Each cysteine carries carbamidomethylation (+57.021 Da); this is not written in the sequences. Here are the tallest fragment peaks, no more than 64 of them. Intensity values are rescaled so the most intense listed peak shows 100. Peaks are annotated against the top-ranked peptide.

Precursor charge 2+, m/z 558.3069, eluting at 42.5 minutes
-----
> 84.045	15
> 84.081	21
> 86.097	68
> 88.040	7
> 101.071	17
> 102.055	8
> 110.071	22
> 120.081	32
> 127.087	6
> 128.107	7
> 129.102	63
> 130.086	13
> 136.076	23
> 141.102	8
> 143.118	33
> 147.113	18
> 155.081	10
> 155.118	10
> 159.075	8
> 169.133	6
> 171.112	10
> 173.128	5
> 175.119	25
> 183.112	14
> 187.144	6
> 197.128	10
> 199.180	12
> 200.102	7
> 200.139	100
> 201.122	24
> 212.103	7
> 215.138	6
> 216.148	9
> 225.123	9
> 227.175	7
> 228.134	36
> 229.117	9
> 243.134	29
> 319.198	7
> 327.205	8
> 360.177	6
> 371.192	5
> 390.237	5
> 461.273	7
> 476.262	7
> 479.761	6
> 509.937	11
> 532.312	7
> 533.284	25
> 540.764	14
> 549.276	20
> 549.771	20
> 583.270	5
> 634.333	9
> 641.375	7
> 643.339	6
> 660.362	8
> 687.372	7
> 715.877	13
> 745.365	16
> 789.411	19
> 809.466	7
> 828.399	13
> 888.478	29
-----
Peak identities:
y1: 147.113
y3: 319.198
y4: 390.237
y5: 461.273
y6: 532.312
y7: 660.362
y8: 789.411
y9: 888.478
b2: 228.134
b3: 327.205
y1-H2O: 129.102
y1-NH3: 130.086
y2-NH3: 201.122
y7-NH3: 643.339
a2: 200.139
imm. E-H2O: 84.045
imm. K-NH3: 84.081
imm. L/I: 86.097
imm. Q: 101.071
imm. E: 102.055
Possible sequences:
  NIVEQAAATAK	very strong, 99%
Mods: none
Molecular formula: C47H82N14O17
Calculated mass: 1114.5982 Da
Intensity explained: 48%
Cleavages seen: 8 of 10
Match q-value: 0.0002
Protein match: Epiplakin (Eppk1, Q8R0W0)
Protein positions: 555-565
Species: Mus musculus
Precursor neutral mass: 1114.599 Da

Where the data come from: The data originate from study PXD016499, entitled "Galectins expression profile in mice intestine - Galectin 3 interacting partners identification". The sample was obtained from Mus musculus. Recorded for this sample: strain: C57BL/6; material: jejunum enterocytes. Proteolysis: trypsin. Ions fragmented via HCD.